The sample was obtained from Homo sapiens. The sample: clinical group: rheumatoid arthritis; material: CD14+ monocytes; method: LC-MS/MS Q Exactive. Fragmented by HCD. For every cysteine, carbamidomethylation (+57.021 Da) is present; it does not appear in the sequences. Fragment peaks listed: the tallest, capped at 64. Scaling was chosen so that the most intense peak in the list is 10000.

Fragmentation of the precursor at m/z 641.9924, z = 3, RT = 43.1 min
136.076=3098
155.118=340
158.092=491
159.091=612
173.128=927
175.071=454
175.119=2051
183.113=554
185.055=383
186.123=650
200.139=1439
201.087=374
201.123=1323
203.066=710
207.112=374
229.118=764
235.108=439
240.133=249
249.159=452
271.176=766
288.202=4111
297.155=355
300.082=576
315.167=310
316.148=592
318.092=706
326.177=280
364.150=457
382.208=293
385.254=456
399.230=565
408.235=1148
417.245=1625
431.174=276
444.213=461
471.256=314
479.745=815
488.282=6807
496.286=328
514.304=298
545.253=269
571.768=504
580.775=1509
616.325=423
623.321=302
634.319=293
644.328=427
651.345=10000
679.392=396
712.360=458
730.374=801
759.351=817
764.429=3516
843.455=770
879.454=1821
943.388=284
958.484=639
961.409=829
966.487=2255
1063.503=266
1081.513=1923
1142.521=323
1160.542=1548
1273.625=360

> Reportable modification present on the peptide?
None.

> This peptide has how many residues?
It has 17 residues.

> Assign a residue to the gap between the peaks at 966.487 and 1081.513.
The match is aspartate (D): gap 115.026, residue mass 115.027.

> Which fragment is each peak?
175.119: y1 +R, 288.202: y2 +L, 417.245: y3 +E, 488.282: y4 +A, 651.345: y5 +Y, 326.177: y5^2+, 764.429: y6 +L, 879.454: y7 +D, 966.487: y8 +S, 1081.513: y9 +D, 200.139: b2 +AK, 385.254: b4 +GK, 730.374: b7 +EES, 843.455: b8 +L, 958.484: b9 +D, 479.745: b9^2+, 1160.542: b11 +SD, 580.775: b11^2+, 1273.625: b12 +L, 158.092: y1-NH3, 271.176: y2-NH3, 399.230: y3-H2O, 471.256: y4-NH3, 634.319: y5-NH3, 1063.503: y9-H2O, 183.113: b2-NH3, 240.133: b3-NH3, 496.286: b5-H2O, 712.360: b7-H2O, 1142.521: b11-H2O, 571.768: b11-H2O^2+, 173.128: int(SL-CO), 175.071: int(DS-CO), 185.055: int(DS-H2O), 186.123: int(KG), 201.087: int(AE), 201.123: int(SL), 203.066: int(DS), 207.112: int(YA-CO), 229.118: int(LD), 235.108: int(YA), 297.155: int(GKE-H2O), 300.082: int(DSD-H2O), 315.167: int(GKE), 316.148: int(SLD), 318.092: int(DSD), 364.150: int(YAE), 431.174: int(LDSD), 136.076: Imm-Y

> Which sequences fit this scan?
1. AKGKEESLDSDLYAELR, probability 99%

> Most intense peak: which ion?
The signal at m/z 651.345 corresponds to y5, namely the last 5 residues (YAELR), charge 1+.

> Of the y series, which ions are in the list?
y1, y2, y3, y4, y5, y6, y7, y8 and y9.

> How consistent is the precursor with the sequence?
The calculated value is m/z 641.9935, and the resulting error is -1.6 ppm.

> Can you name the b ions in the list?
b2, b4, b7, b8, b9, b11 and b12.